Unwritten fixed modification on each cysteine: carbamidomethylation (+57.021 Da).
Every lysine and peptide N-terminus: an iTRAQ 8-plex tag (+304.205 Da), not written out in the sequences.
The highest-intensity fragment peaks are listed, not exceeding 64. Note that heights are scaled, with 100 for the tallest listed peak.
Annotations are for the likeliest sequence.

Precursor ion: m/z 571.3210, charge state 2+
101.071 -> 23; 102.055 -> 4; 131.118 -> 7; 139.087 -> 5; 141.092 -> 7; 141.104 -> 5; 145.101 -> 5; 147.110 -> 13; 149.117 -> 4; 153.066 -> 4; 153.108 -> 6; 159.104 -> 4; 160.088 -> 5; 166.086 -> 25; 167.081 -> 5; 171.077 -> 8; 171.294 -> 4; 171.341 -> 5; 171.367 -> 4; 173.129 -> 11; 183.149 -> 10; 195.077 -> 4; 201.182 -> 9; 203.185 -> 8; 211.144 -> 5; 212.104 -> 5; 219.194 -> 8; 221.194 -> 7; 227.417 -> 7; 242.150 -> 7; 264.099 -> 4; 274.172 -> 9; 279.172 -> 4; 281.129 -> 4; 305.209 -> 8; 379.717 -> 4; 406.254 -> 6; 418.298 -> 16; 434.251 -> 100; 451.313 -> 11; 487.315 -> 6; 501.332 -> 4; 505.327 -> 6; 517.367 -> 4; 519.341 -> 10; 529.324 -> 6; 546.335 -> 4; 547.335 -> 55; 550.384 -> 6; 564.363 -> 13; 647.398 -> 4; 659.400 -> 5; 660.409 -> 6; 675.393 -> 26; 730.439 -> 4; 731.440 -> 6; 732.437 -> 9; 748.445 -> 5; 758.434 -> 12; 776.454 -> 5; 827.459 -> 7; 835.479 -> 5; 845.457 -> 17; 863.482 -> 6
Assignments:
y1 166.09
y2 279.17
b1 434.25
b2 547.34
b3 675.39
b4 776.45
b5 863.48
b2-H2O 529.32
b4-H2O 758.43
b5-H2O 845.46
a1 406.25
a2 519.34
a3 647.40
a5 835.48
int(LQ) 242.15
Q immonium 101.07
E immonium 102.06
Likeliest peptide: ELQTSIF
Match confidence: confident, 98%
Molecular formula: C45[13C]7H84N11[15N]O16 | Calculated mass: 1140.6333 Da | Precursor mass error: -5.2 ppm | Order not shown by the fragments: none

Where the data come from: The biological source of the sample is Capra hircus. Recorded for this sample: strain: Anhui white goat; material: ovary; itraq mix: prepubertal and pubertal ovaries. Protease: trypsin. Instrument | Q Exactive HF.